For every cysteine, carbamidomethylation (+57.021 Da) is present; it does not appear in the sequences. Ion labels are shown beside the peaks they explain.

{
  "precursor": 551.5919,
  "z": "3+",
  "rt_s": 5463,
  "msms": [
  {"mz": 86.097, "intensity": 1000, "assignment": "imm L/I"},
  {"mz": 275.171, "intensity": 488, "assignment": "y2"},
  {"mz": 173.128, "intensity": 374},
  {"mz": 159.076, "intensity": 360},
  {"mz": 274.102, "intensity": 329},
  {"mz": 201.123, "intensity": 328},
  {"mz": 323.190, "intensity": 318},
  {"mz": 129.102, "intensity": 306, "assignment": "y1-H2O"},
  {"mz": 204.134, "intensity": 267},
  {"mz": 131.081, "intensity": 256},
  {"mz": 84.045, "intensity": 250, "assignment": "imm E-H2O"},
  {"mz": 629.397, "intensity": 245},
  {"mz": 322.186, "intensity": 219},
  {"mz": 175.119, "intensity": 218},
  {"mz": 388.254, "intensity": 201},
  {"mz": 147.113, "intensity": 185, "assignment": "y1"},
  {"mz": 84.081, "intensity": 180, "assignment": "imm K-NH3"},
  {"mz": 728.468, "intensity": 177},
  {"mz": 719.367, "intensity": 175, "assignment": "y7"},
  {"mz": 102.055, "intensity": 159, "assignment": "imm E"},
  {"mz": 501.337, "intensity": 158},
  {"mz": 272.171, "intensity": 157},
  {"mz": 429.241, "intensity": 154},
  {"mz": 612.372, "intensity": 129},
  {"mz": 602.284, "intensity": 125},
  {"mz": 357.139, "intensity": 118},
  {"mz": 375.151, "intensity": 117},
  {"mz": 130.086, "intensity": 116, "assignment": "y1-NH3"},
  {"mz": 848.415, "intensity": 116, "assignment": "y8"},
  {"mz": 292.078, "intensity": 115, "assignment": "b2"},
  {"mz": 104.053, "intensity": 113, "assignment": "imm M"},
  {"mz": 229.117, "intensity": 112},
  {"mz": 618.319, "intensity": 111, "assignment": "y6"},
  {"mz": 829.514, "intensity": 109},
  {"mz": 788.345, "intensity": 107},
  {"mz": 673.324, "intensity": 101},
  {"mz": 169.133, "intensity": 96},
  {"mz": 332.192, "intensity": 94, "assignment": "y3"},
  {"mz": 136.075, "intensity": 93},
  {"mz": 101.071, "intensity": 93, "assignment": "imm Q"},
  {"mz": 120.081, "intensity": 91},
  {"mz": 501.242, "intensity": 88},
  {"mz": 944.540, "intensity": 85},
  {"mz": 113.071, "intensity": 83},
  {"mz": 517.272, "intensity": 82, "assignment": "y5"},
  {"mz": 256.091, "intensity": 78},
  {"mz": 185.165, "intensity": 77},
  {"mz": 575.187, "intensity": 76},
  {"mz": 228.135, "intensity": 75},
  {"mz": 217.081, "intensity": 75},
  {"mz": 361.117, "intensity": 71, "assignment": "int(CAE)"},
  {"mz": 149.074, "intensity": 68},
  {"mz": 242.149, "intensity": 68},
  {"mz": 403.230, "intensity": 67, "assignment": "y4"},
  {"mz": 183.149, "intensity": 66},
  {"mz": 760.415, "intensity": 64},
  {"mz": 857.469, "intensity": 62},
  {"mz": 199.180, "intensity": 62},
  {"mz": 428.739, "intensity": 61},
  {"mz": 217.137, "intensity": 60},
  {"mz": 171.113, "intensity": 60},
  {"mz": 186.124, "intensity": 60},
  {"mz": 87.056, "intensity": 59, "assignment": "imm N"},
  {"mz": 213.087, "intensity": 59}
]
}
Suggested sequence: MCAETIVETTNAGQK (confidence 0.99)
PTMs: only the fixed ones
Formula: C66H113N19O26S2
Precursor error: -0.4 ppm
Explained intensity: 38%
Backbone bonds with an ion: 9 of 14
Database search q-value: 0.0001

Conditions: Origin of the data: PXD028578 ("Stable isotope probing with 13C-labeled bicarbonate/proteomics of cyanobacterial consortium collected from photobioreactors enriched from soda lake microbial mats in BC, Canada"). The peptides result from digestion with trypsin. Data were collected with HCD fragmentation on Q Exactive.